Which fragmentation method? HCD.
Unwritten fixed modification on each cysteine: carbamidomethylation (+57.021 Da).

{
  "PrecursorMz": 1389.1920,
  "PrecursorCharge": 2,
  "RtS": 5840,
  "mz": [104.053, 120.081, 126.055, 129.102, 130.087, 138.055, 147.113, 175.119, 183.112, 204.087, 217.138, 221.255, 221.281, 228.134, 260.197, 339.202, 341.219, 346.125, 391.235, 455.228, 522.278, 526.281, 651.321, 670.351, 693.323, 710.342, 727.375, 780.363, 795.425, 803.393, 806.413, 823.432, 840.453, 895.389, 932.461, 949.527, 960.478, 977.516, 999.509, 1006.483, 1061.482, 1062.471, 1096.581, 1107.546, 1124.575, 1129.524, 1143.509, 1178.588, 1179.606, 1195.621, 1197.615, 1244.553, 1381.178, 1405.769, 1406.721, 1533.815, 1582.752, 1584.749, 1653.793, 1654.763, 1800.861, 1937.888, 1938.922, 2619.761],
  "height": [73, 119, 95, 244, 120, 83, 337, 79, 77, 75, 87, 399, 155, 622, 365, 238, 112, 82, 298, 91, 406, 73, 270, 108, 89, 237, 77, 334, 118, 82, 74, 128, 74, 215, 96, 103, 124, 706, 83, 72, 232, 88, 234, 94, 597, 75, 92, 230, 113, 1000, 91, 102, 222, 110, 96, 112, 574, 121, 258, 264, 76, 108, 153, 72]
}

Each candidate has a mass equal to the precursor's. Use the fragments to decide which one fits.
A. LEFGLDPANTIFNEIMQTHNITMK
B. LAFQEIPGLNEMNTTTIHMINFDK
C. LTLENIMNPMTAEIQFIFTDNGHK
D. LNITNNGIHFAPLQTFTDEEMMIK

Candidate D: LNITNNGIHFAPLQTFTDEEMMIK. Matching the b and y ions to the spectrum gives 1 for A, 1 for B, 2 for C and 24 for D.

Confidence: confident
Peaks accounted for: 104.05 = imm(M), 120.08 = imm(F), 129.10 = y_1-H2O, 130.09 = y_1-NH3, 147.11 = y_1, 228.13 = b_2, 260.20 = y_2, 339.20 = PLQ internal, 341.22 = b_3, 346.13 = TDE internal, 391.24 = y_3, 522.28 = y_4, 651.32 = y_5, 670.35 = b_6, 710.34 = b_7-NH3, 727.38 = b_7, 780.36 = y_6, 823.43 = b_8-NH3, 840.45 = b_8, 895.39 = y_7, 949.53 = a_9, 960.48 = b_9-NH3, 977.52 = b_9, 999.51 = b_18^2, 1107.55 = b_10-NH3, 1124.58 = b_10, 1143.51 = y_9, 1178.59 = b_11-NH3, 1195.62 = b_11, 1244.55 = y_10, 1405.77 = b_13, 1533.82 = b_14, 1582.75 = y_13, 1653.79 = y_14, 1800.86 = y_15, 1937.89 = y_16